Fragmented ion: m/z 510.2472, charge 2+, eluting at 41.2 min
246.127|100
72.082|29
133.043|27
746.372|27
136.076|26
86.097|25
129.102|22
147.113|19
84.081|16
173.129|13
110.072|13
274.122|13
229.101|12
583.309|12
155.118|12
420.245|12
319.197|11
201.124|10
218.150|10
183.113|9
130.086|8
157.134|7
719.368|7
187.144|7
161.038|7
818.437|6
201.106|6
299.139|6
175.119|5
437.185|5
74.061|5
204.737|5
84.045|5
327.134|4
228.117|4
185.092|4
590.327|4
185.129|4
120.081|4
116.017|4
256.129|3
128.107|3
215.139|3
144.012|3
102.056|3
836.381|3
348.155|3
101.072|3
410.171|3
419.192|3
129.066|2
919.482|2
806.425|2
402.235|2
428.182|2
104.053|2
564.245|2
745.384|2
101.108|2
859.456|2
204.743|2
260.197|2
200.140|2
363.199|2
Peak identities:
147.113,y1 +K
218.150,y2 +A
319.197,y3 +T
420.245,y4 +T
583.309,y5 +Y
746.372,y6 +Y
859.456,y7 +L
274.122,b2 +C[Carbamidomethyl]L
437.185,b3 +Y
129.102,y1-H2O
130.086,y1-NH3
200.140,y2-H2O
201.124,y2-NH3
402.235,y4-H2O
133.043,a1
246.127,a2
299.139,internal-YY-CO
327.134,internal-YY
410.171,internal-YYT-H2O
428.182,internal-YYT
74.061,immonium T
84.081,immonium K-NH3
86.097,immonium L/I
101.108,immonium K
136.076,immonium Y
Candidate: C[Carbamidomethyl]LYYTTAK
Conf.: high, 99%
PTMs: carbamidomethylation on C1
Monoisotopic mass: 1018.4794 Da
Backbone bonds with an ion: 7 of 7
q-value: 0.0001
Measured neutral mass: 1018.480 Da

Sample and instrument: Peptides were produced with trypsin as the protease. Recorded on Q Exactive.